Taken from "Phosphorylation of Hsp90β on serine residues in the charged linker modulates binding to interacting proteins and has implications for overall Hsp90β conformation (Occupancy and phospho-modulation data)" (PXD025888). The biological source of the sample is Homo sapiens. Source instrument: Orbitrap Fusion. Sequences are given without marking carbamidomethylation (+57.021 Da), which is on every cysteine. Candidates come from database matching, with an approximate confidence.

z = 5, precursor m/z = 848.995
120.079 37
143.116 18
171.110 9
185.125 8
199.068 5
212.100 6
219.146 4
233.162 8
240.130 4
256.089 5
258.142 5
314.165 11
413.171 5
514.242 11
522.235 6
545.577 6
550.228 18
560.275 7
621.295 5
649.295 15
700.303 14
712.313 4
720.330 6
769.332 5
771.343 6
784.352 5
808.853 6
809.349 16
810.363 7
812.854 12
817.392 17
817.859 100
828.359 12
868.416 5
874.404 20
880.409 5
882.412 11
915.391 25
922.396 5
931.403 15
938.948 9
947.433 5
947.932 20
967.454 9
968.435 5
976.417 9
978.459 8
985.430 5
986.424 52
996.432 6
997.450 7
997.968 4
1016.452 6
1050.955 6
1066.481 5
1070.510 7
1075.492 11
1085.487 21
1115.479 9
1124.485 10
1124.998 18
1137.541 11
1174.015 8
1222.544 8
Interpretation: AVSPPHLDGPPS(+79.97)PR(+10.01)S(+79.97)PVIGSEVFLPNSNHVASGAGEAEER(+10.01) [95%]
Formula: C164[13C]12H276N44[15N]8O65P2; Theoretical neutral mass: 4239.9531 Da; Matched intensity: 83%; Cleavages seen: 20 of 39; Protein: Protein PML (PML, P29590); Location: 516-555; Protein's organism: Homo sapiens
Annotated peaks:
imm. F: 120.08
a2: 143.12
b2: 171.11
y1: 185.13
PN internal: 212.10
b3-H2O: 240.13
b3: 258.14
y2: 314.17
PNSN internal: 413.17
y4: 514.24
y16 3+: 545.58
PNSNH internal: 550.23
PPHLD internal: 560.28
PNSNHV internal: 649.30
y6: 700.30
y14 2+: 712.31
y15 2+: 769.33
y7: 771.34
b15-H3PO4 2+: 784.35
y16-H2O 2+: 808.85
y16-NH3 2+: 809.35
y8-H2O: 810.36
y16 2+: 817.86
y8: 828.36
y17 2+: 874.40
b17-H3PO4 2+: 882.41
y9: 915.39
b17-H2O 2+: 922.40
b17 2+: 931.40
b18-H3PO4 2+: 938.95
y18 2+: 947.93
b19-H3PO4 2+: 967.45
y10: 986.42
y19 2+: 997.45
y19 2+ iso1: 997.97
b19 2+: 1016.45
b20-H2O 2+: 1050.96
b21-H3PO4 2+: 1075.49
y11: 1085.49
b21-H2O 2+: 1115.48
b21 2+: 1124.49
y22-H2O 2+: 1125.00
b12-H3PO4: 1137.54
b22 2+: 1174.02
y12: 1222.54